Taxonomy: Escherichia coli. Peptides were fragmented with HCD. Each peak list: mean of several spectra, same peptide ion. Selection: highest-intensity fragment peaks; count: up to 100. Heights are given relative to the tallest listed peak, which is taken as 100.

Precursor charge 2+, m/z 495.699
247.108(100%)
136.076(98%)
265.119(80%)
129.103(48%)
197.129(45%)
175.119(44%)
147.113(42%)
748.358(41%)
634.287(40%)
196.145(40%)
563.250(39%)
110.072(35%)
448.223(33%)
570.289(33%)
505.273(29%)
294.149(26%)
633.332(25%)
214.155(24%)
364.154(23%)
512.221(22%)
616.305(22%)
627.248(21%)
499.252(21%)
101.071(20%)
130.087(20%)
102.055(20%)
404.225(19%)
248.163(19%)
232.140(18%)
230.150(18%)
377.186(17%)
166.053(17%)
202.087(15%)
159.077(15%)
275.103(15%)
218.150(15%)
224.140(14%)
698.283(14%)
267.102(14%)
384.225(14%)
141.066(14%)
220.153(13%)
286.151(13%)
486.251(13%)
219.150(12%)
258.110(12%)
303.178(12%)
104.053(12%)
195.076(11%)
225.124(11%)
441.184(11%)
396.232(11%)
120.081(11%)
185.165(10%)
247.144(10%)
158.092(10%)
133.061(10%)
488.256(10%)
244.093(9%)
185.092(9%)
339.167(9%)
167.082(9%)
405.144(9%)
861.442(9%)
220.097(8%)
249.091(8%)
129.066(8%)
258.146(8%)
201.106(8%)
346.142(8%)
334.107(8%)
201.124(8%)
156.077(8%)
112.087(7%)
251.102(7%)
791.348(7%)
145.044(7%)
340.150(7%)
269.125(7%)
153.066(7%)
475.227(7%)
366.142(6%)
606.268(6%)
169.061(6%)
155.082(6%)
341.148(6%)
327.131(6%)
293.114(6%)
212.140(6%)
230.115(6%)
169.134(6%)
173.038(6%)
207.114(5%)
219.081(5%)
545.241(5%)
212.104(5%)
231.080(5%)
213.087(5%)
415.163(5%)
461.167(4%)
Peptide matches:
- EYADAM[Oxidation]M[Oxidation]K (confidence 99%)
Calculated mass: 989.3834 Da
Explained intensity: 38%
Bond coverage: 6 of 7
Species: Escherichia coli
Residues whose order the peaks leave open: E1-Y2
Peak assignments:
y1: 147.113
y2: 294.149
y3: 441.184
y4: 512.221
y5: 627.248
y6: 698.283
b2: 293.114
b3: 364.154
y1-H2O: 129.103
y1-NH3: 130.087
y2-CH4SO: 230.150
y3-CH4SO: 377.186
y4-CH4SO: 448.223
y5-CH4SO: 563.250
y6-CH4SO: 634.287
b2-H2O: 275.103
b3-H2O: 346.142
b4-H2O: 461.167
a1: 102.055
a2: 265.119
internal ADA: 258.110
internal DAM[Oxidation]: 334.107
internal ADAM[Oxidation]: 405.144
imm M: 104.053
imm Y: 136.076